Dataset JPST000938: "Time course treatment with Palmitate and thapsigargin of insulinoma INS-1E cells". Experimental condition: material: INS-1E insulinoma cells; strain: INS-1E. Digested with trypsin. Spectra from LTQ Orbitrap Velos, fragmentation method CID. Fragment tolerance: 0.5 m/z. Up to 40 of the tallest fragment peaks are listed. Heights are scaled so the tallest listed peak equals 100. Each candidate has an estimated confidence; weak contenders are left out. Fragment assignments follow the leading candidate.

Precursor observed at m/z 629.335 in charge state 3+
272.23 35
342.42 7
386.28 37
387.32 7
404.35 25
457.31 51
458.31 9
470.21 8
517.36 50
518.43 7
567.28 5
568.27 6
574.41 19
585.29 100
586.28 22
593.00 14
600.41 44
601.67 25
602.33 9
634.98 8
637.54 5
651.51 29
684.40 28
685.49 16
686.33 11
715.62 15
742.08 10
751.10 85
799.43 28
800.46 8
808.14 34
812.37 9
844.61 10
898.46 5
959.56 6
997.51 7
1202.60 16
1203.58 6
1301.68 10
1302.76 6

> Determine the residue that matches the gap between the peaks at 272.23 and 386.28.
Gap: 114.05 | Match: asparagine (N) | Residue mass: 114.04

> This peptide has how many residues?
Residues: 14.

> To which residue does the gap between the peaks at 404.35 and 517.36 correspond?
With a residue mass of 113.08, leucine or isoleucine (L/I) matches the gap of 113.01.

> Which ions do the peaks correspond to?
* 272.23 = y2
* 386.28 = y3
* 387.32 = y3 13C
* 404.35 = b1
* 457.31 = y4
* 458.31 = y4 13C
* 517.36 = b2
* 518.43 = b2 13C
* 567.28 = y5-H2O
* 568.27 = y5-NH3
* 585.29 = y5
* 593.00 = b8-H2O 2+
* 600.41 = b3-H2O
* 601.67 = b8 2+
* 634.98 = y11 2+
* 651.51 = b9 2+
* 684.40 = y6
* 715.62 = b10 2+ or b4
* 742.08 = y13 2+ or b11-H2O 2+
* 751.10 = b11 2+
* 799.43 = y7
* 800.46 = y7 13C
* 808.14 = b12 2+
* 844.61 = b5
* 959.56 = b6
* 1202.60 = b8
* 1203.58 = b8 13C
* 1301.68 = b9
* 1302.76 = b9 13C

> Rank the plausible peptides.
(+304.21)-VLTPEDQDVQANPR
Conf.: firm, 99%

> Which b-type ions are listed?
b1, b2, b5, b6, b8, b9, b11 and b12.

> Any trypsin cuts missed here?
There are none.

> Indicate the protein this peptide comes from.
12S rRNA N(4)-cytidine methyltransferase METTL15 (Mettl15, A6HNZ7, Rattus norvegicus), residues 381 to 394.